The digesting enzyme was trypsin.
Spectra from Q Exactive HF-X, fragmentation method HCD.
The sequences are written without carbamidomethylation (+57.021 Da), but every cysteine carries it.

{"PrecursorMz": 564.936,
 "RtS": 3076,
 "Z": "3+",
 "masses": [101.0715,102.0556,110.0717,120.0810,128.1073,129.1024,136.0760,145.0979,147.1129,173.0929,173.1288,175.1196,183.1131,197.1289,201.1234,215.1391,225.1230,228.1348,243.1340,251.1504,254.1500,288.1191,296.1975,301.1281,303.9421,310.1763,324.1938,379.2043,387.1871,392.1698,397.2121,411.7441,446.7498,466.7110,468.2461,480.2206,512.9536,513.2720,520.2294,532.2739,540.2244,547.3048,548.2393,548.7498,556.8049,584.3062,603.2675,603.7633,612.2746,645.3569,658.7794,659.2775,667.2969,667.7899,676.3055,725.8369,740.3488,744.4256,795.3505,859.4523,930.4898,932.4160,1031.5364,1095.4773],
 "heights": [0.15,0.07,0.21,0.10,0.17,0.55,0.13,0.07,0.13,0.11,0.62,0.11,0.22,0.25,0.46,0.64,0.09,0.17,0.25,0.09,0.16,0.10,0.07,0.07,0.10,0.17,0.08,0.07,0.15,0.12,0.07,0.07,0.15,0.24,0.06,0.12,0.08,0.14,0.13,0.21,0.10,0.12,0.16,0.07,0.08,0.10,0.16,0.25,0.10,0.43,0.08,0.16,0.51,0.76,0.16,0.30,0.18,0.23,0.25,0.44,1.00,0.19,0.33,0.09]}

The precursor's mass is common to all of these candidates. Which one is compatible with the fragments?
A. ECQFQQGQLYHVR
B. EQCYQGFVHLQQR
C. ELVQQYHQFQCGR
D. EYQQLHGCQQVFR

C; ELVQQYHQFQCGR.

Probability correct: 0.99
Fragment assignments:
m/z 101.07: imm(Q)
m/z 102.06: a1
m/z 110.07: imm(H)
m/z 120.08: imm(F)
m/z 136.08: imm(Y)
m/z 175.12: y1
m/z 215.14: a2
m/z 225.12: b2-H2O
m/z 243.13: b2
m/z 324.19: b3-H2O
m/z 392.17: y3
m/z 466.71: y7^2
m/z 520.23: y4
m/z 548.24: y8^2
m/z 603.76: y9-NH3^2
m/z 612.27: y9^2
m/z 667.30: y5
m/z 667.79: y10-NH3^2
m/z 676.31: y10^2
m/z 725.84: y11^2
m/z 795.35: y6
m/z 932.42: y7
m/z 1095.48: y8